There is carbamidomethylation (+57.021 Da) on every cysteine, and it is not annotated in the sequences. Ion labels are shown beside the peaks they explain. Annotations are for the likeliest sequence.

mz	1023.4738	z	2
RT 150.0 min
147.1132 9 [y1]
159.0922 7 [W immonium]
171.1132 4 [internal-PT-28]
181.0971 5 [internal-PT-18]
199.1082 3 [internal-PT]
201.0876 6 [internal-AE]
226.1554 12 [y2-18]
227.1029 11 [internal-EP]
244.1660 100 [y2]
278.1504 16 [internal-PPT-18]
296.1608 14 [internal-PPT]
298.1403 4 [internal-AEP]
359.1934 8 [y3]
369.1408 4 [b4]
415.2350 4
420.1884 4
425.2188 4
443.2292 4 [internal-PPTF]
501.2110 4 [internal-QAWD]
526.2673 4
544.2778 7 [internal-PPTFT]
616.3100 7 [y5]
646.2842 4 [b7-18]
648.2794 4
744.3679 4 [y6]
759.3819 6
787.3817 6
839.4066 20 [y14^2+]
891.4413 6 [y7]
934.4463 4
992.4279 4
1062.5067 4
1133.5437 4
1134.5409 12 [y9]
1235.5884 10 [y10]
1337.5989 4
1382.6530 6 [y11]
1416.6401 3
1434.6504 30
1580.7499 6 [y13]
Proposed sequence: [Gln->pyro-Glu]-QGAEPPTFTGWFQAWDPK
Match probability: 99%
Modifications: cyclisation to pyroglutamate on the N-terminus; Calculated mass: 2044.9319 Da; Mass error: +0.5 ppm; Explained intensity: 77%; Bond coverage: 11 of 17; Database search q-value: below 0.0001; Order not fixed by the main ion series: Q1-E4, P6-T7, G10-W11, A14-W15

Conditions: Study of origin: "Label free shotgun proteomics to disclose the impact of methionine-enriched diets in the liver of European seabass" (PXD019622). Sample organism: Dicentrarchus labrax. Sample details: material: liver; time: 85 days of feeding. Proteolytic enzyme: trypsin. Note that the instrument was Q Exactive.